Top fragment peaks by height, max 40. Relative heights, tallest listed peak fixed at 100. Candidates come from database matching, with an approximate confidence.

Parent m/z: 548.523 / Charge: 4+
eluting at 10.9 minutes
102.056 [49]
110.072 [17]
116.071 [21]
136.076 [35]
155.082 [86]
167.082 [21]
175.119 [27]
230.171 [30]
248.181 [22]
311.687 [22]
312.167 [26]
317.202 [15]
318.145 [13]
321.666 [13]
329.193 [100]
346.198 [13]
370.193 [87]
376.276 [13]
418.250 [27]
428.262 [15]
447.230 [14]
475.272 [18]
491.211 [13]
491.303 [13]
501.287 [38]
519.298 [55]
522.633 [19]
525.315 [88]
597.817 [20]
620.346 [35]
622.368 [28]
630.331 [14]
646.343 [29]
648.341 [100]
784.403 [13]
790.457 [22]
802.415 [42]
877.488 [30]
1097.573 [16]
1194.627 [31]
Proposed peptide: [TMT6plex]-STTEPGPPGYSVS[Phospho]PPVPGR
Estimated confidence: 99%
Elemental formula: C91[13C]4H149N23[15N]O33P | Explained intensity: 80% | Protein: Hepatic and glial cell adhesion molecule (Hepacam, Q640R3) | Species: Mus musculus | Measured neutral mass: 2190.063 Da
Interpreted peaks: {"y1 +R": 175.12, "y3 +PG": 329.19, "y4 +V": 428.26, "y5 +P": 525.32, "y6 +P": 622.37, "y6++": 311.69, "b1 +[TMT6plex]-S": 317.20, "b2 +T": 418.25, "b3 +T": 519.30, "b4 +E": 648.34, "b6 +PG": 802.42, "y3-NH3": 312.17, "y7-H3PO4++": 346.20, "y8-H3PO4": 790.46, "y9-H3PO4": 877.49, "y11-H3PO4": 1097.57, "y12-H3PO4": 1194.63, "y12-H3PO4++": 597.82, "y13-H3PO4++": 646.34, "b3-H2O": 501.29, "b4-H2O": 630.33, "b6-H2O": 784.40, "a3": 491.30, "a4": 620.35, "internal PG": 155.08, "internal PGY": 318.15, "imm. E": 102.06, "imm. Y": 136.08, "intact tag": 230.17}

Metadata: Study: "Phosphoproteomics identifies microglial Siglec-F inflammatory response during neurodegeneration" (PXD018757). Derived from Mus musculus. Conditions of this sample: method: TMT labelled, phosphopeptide enrichment, LC-MS/MS. The digest was prepared with trypsin. Precursors were fragmented using HCD.